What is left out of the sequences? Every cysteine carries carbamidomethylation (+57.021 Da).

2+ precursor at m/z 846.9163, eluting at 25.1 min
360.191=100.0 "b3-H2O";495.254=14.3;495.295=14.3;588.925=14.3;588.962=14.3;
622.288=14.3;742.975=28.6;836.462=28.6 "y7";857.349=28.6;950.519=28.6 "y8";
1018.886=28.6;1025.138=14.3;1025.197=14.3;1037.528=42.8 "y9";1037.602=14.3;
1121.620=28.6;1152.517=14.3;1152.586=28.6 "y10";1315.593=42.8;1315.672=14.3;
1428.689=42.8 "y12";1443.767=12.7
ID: YTLYDSNFNVVTTR (high, 90%)
Modifications: none; Molecular formula: C76H113N19O25; Monoisotopic mass: 1691.8155 Da; Share of listed intensity explained: 46%; Residues the ladder does not order: Y1-T2, L3-Y4, F8-R14

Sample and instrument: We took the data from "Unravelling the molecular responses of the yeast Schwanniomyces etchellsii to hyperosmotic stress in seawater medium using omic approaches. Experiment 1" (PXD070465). Conditions of this sample: organism: Schwanniomyces etchellsii; strain: CECT 11406; material: yeast cells. The proteins underwent trypsin digestion. MS/MS acquired on TripleTOF 6600+.